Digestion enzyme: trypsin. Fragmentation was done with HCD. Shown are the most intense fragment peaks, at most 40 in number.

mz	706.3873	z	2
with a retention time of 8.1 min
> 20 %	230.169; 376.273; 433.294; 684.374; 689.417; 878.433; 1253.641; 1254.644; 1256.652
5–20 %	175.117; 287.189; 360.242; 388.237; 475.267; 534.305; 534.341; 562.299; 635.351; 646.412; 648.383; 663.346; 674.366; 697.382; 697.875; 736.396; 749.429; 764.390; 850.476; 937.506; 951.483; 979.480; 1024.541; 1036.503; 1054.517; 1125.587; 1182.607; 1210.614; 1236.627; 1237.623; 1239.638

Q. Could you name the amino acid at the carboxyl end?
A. K (lysine).

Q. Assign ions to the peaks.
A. 230.17 is tag ion, 287.19 is b1, 360.24 is a2, 376.27 is y1, 388.24 is b2, 433.29 is y2, 475.27 is b3, 534.31 is a4, 534.34 is y3, 562.30 is b4, 635.35 is a5, 648.38 is y4, 663.35 is b5, 697.38 is precursor-H2O++, 697.88 is precursor-NH3++, 736.40 is a6, 749.43 is y5, 764.39 is b6, 850.48 is y6, 878.43 is b7, 937.51 is y7, 951.48 is a8, 979.48 is b8, 1024.54 is y8, 1036.50 is b9, 1125.59 is y9

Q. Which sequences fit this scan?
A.
- (tmt)-GTSSTTNTGK(tmt) | 0.99

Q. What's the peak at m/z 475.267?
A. The ion b3 accounts for m/z 475.267: the first 3 residues (GTS), charge 1+.